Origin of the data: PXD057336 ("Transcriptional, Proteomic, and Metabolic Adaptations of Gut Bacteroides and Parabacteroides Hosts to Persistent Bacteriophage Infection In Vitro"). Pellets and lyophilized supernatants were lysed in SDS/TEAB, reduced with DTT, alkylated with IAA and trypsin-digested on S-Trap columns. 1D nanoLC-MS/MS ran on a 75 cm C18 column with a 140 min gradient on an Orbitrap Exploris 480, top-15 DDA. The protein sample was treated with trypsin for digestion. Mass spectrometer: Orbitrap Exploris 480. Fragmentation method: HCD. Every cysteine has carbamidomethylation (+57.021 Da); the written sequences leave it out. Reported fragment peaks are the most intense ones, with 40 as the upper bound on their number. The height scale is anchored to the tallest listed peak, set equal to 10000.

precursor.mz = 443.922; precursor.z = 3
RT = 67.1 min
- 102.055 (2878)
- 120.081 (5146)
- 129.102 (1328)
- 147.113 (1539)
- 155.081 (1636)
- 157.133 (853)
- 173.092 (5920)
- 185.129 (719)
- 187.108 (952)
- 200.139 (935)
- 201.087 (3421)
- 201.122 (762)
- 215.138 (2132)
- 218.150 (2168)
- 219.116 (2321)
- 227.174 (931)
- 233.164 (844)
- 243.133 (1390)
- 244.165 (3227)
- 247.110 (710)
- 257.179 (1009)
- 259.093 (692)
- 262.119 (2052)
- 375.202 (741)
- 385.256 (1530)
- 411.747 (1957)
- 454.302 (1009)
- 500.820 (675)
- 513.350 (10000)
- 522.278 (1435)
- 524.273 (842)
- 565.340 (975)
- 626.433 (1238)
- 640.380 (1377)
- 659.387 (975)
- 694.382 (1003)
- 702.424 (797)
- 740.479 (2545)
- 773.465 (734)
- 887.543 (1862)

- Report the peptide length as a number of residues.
  The peptide is 11 residues long.

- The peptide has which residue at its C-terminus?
  K (lysine).

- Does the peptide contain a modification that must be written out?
  No modification to report.

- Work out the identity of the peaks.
  E immonium at 102.055, F immonium at 120.081, y1-18 at 129.102, y1 at 147.113, a2 at 173.092, y3-17^2 at 200.139, b2 at 201.087, int(EL-28) at 215.138, int(EL) at 243.133, y4^2 at 257.179, int(EE) at 259.093, int(FN) at 262.119, int(LFN) at 375.202, y8^2 at 500.820, y4 at 513.350, y9^2 at 565.340, y5 at 626.433, y6 at 740.479, y7 at 887.543

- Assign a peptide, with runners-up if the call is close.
  AEELFNIPIRK, near certain, 99%

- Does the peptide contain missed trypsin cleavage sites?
  It contains 1, located after R10.

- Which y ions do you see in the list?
  y1, y4, y5, y6, y7, y8 and y9.

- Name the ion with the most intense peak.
  m/z 513.350, ion y4, the last 4 residues (PIRK), charge 1+.